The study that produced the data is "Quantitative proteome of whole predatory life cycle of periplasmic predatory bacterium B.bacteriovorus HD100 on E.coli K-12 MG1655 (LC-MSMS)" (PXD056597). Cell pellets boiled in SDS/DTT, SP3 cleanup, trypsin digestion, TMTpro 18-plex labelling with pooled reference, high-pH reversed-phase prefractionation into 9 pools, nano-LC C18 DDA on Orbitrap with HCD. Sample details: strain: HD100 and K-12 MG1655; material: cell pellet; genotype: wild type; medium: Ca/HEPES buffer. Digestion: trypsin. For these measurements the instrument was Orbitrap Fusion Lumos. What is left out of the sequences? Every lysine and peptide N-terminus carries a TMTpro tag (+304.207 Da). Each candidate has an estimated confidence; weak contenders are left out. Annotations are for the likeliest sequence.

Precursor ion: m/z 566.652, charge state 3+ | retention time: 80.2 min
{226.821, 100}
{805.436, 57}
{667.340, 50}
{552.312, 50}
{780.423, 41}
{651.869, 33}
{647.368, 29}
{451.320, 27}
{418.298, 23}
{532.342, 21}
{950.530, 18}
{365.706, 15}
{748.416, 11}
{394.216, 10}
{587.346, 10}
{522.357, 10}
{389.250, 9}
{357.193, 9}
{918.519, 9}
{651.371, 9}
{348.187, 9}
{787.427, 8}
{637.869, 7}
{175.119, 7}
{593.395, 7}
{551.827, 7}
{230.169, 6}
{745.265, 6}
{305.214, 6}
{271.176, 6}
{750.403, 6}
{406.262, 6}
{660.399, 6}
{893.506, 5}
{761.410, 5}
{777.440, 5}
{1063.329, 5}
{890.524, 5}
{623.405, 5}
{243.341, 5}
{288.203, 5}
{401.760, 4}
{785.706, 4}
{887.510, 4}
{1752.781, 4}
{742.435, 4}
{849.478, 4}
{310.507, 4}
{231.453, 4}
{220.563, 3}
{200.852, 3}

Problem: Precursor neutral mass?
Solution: 1696.934 Da, the result of (m/z minus 1.00728) times 3.

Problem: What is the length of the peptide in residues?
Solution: 12 residues in total.

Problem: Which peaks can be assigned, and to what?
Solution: 175.12 = y1 | 288.20 = y2 | 389.25 = y3 | 552.31 = y4 | 667.34 = y5 | 780.42 = y6 | 893.51 = y7 | 950.53 = y8 | 418.30 = b1 | 532.34 = b2 | 647.37 = b3 | 748.42 = b4 | 805.44 = b5 | 918.52 = b6 | 271.18 = y2-NH3 | 787.43 = b5-H2O | 777.44 = a5 | 890.52 = a6 | 849.48 = precursor 2+ | 305.21 = intact tag

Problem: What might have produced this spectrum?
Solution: LNDTGLLDYTIR
Confidence: 99%

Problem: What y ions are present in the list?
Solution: y1, y2, y3, y4, y5, y6, y7 and y8.

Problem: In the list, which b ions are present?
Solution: b1, b2, b3, b4, b5 and b6.